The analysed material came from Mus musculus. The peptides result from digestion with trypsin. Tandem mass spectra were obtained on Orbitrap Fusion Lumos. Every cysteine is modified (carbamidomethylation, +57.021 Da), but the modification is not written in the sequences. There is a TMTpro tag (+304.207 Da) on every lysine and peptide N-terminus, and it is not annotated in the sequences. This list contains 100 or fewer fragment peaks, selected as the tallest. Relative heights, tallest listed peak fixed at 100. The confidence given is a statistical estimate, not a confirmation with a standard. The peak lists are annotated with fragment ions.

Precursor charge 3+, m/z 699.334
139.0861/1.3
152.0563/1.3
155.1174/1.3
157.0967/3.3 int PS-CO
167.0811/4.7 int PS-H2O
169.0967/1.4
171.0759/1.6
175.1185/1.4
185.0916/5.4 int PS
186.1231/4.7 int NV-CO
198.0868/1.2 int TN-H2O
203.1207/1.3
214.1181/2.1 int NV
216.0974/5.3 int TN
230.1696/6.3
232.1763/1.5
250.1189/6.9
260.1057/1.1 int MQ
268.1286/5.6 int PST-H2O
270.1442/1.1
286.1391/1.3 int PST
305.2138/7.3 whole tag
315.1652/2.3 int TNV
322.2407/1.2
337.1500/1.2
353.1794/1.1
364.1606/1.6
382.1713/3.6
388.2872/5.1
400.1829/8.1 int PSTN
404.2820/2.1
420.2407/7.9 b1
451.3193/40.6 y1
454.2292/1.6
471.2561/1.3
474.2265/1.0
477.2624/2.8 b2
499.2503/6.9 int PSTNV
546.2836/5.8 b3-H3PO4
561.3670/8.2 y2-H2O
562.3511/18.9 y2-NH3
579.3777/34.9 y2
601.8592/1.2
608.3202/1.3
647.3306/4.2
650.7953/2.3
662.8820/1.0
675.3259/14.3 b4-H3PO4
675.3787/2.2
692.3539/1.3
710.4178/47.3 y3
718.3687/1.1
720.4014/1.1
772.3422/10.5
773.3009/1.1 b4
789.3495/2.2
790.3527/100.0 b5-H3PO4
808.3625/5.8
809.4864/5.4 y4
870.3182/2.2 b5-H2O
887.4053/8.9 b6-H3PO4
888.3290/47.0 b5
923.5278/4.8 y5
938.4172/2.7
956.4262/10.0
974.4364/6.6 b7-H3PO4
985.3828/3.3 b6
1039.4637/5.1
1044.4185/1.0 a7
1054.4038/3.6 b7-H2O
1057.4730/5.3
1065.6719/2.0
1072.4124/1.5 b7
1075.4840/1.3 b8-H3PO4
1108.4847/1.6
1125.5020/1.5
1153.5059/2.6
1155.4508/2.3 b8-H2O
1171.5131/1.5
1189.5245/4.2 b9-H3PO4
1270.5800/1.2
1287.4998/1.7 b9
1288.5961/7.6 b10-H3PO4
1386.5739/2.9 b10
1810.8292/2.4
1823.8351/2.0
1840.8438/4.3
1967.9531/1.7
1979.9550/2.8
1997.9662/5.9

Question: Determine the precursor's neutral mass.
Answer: Neutral mass = 3 × (m/z − 1.00728) = 2094.980 Da.

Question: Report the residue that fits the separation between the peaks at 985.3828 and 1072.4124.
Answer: Gap of 87.0296 observed, consistent with residue mass 87.0320 for serine (S).

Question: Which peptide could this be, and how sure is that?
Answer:
1. DGS[Phospho]EDPSTNVMQK (prob. 99%)

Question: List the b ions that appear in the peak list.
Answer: b1, b2, b4, b5, b6, b7, b9 and b10.